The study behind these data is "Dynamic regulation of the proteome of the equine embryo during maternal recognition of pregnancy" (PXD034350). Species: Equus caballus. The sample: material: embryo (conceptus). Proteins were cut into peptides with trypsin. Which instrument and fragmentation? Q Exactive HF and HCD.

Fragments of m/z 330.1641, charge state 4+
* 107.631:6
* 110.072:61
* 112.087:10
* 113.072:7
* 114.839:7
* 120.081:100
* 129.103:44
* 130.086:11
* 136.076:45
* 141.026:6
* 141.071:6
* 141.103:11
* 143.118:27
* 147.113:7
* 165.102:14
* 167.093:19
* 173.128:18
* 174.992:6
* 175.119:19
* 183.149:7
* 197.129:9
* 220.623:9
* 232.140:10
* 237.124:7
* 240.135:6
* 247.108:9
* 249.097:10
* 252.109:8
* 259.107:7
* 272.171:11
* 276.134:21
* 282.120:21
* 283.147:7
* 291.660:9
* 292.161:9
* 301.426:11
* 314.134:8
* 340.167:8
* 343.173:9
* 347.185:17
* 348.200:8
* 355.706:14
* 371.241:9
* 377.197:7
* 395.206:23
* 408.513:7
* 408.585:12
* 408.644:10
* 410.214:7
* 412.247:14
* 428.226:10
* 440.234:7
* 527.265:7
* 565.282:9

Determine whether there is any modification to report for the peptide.
Negative.

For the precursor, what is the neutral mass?
The neutral mass is 1316.627 Da, from (m/z − 1.00728) × 4.

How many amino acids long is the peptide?
11 residues in total.

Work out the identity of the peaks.
y1 +K at 147.113, y4 +SGH at 428.226, y5 +H at 565.282, y5^2 at 283.147, y6^2 +N at 340.167, b2 +FQ at 276.134, y1-H2O at 129.103, y1-NH3 at 130.086, y4-H2O at 410.214, b2-NH3 at 259.107, internal HSG at 282.120, imm. H at 110.072, imm. F at 120.081, imm. Y at 136.076

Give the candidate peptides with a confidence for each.
1. FQYTVNHSGHK (confident)